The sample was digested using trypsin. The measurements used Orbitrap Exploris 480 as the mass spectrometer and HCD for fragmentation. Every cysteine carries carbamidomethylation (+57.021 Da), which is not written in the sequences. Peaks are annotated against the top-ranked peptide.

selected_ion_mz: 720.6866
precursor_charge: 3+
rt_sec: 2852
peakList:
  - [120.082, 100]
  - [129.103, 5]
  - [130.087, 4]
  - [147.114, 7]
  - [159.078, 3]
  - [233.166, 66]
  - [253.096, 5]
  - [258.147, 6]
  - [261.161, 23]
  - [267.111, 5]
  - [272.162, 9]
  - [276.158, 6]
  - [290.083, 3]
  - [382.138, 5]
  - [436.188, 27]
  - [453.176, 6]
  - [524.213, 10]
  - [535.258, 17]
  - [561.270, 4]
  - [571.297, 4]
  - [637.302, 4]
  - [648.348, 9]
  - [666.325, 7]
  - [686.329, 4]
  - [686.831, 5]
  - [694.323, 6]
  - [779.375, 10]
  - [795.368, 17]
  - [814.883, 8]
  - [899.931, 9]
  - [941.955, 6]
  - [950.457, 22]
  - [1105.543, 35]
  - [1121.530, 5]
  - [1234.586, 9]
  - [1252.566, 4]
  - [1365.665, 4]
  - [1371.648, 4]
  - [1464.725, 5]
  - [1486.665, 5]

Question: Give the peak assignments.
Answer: [(120.082, "imm F"), (129.103, "y1-18"), (130.087, "y1-17"), (147.114, "y1"), (159.078, "internal TG"), (233.166, "a2"), (253.096, "internal DH"), (258.147, "y2-18"), (261.161, "b2"), (267.111, "internal HE"), (272.162, "internal LTG"), (276.158, "y2"), (290.083, "internal CE"), (382.138, "internal DHE"), (436.188, "y3"), (453.176, "internal ADHE"), (535.258, "y4"), (571.297, "internal PTQML"), (648.348, "y5"), (686.329, "y11^2"), (686.831, "y11^2 isotope"), (779.375, "y6"), (814.883, "y14^2"), (899.931, "y16^2"), (950.457, "y17^2"), (1105.543, "y9"), (1234.586, "y10"), (1371.648, "y11"), (1486.665, "y12")]

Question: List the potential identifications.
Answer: FLTGLAADHEPTQMLVCEK
Assignment confidence: 0.99

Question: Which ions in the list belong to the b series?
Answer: b2.